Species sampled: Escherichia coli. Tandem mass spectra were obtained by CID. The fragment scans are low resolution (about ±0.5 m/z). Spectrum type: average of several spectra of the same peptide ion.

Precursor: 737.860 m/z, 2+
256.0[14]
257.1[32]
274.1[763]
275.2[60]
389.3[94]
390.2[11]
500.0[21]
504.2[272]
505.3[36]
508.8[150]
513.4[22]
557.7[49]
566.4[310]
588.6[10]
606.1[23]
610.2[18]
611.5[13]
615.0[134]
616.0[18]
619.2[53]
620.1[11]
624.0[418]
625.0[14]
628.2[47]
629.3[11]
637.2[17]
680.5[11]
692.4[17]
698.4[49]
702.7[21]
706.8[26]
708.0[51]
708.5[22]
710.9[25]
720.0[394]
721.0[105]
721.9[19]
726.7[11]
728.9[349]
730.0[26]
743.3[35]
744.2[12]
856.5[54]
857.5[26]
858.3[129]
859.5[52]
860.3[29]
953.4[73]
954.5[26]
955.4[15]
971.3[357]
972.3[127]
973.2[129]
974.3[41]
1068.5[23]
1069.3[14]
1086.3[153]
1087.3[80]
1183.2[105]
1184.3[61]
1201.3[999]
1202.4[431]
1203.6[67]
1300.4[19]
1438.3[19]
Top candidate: LDDDRIKDDDVR (confidence 99%)
PTMs: none
Monoisotopic mass: 1473.7059 Da
Share of listed intensity explained: 74%
Source protein: Quinone-dependent D-lactate dehydrogenase (dld, P06149)
Taxon: Escherichia coli
Peak identities: {"274.1": "y2", "389.3": "y3", "504.2": "y4", "619.2": "y5", "508.8": "y8++", "566.4": "y9++", "624.0": "y10++", "856.5": "b7", "971.3": "b8", "1086.3": "b9", "1201.3": "b10", "257.1": "y2-NH3", "953.4": "b8-H2O", "1068.5": "b9-H2O", "1183.2": "b10-H2O", "615.0": "b5 or y10-H2O++", "728.9": "prec-H2O++", "390.2": "y3 13C", "505.3": "y4 13C", "620.1": "y5 13C", "857.5": "b7 13C", "972.3": "b8 13C", "1087.3": "b9 13C", "1202.4": "b10 13C"}